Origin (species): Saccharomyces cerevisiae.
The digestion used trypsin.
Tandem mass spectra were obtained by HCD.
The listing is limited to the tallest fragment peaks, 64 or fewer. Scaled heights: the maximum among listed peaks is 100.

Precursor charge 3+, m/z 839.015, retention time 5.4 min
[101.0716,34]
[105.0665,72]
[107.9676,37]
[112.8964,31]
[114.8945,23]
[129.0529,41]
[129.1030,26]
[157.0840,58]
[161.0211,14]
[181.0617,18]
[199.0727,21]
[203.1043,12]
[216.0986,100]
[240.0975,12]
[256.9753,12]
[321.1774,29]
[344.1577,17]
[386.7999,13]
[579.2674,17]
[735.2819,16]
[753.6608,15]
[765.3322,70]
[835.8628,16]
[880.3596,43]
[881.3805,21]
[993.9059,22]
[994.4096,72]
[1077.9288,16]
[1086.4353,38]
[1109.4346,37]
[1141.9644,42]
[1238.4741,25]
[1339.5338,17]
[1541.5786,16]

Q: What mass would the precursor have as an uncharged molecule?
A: Mass (neutral) 2514.023 Da, computed as (m/z − 1.00728) × 3.

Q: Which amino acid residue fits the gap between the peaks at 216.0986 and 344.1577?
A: Gap of 128.0591 observed, consistent with residue mass 128.0586 for glutamine (Q).

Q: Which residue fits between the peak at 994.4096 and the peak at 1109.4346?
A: For a gap of 115.0250, the match is aspartate (D), with residue mass 115.0269.

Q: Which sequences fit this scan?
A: SQQGQSDDKTTTEDNN(+0.98)GEEESSK
Match probability: 98%

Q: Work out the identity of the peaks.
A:
216.0986 b2
994.4096 y9
765.3322 y7
880.3596 y8
1141.9644 y21-NH3^2
1086.4353 y20^2
1109.4346 y10
101.0716 imm(Q)
321.1774 y3
129.1030 y1-H2O
1238.4741 y11
993.9059 y18^2
199.0727 b2-NH3
579.2674 y5
344.1577 b3
1339.5338 y12
1077.9288 y20-NH3^2
203.1043 internal TT

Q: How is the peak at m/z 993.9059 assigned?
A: The ion at m/z 993.9059 is y18^2, corresponding to the last 18 residues (SDDKTTTEDNNGEEESSK), charge 2+.

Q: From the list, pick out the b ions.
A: b2 and b3.